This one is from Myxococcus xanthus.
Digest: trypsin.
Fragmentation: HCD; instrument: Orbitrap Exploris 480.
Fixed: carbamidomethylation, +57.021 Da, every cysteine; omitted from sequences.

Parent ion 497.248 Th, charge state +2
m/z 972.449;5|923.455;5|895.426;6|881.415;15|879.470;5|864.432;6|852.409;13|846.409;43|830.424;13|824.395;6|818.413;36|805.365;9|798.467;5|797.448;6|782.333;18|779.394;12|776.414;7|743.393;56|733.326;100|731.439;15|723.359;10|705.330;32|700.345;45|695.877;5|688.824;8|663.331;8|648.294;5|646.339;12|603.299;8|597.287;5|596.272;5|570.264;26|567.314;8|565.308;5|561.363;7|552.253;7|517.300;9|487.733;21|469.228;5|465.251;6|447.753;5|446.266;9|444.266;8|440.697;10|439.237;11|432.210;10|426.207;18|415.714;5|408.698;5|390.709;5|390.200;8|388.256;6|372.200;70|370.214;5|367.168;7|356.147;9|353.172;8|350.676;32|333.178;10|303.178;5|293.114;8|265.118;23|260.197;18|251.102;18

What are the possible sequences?
YSPEELQK
Confidence in the match: high
Next best: none found

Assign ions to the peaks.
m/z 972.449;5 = unknown|923.455;5 = unknown|895.426;6 = unknown|881.415;15 = unknown|879.470;5 = unknown|864.432;6 = unknown|852.409;13 = unknown|846.409;43 = unknown|830.424;13 = y7|824.395;6 = unknown|818.413;36 = unknown|805.365;9 = unknown|798.467;5 = unknown|797.448;6 = unknown|782.333;18 = unknown|779.394;12 = unknown|776.414;7 = unknown|743.393;56 = y6|733.326;100 = unknown|731.439;15 = unknown|723.359;10 = unknown|705.330;32 = unknown|700.345;45 = unknown|695.877;5 = unknown|688.824;8 = unknown|663.331;8 = unknown|648.294;5 = unknown|646.339;12 = y5|603.299;8 = unknown|597.287;5 = int(PEELQ)|596.272;5 = unknown|570.264;26 = unknown|567.314;8 = unknown|565.308;5 = unknown|561.363;7 = unknown|552.253;7 = unknown|517.300;9 = y4|487.733;21 = unknown|469.228;5 = int(PEEL)|465.251;6 = unknown|447.753;5 = unknown|446.266;9 = unknown|444.266;8 = unknown|440.697;10 = unknown|439.237;11 = unknown|432.210;10 = unknown|426.207;18 = unknown|415.714;5 = y7^2|408.698;5 = unknown|390.709;5 = unknown|390.200;8 = unknown|388.256;6 = y3|372.200;70 = y6^2|370.214;5 = unknown|367.168;7 = unknown|356.147;9 = int(PEE)|353.172;8 = unknown|350.676;32 = unknown|333.178;10 = unknown|303.178;5 = unknown|293.114;8 = unknown|265.118;23 = unknown|260.197;18 = unknown|251.102;18 = b2

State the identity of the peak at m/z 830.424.
The peak at m/z 830.424 is y7: the last 7 residues (SPEELQK), charge 1+.

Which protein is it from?
TIGR02266 family protein (HNV28_32550, A0A7Y4MVS7), residues 1128 to 1135; number of other genes with the same peptide: 1.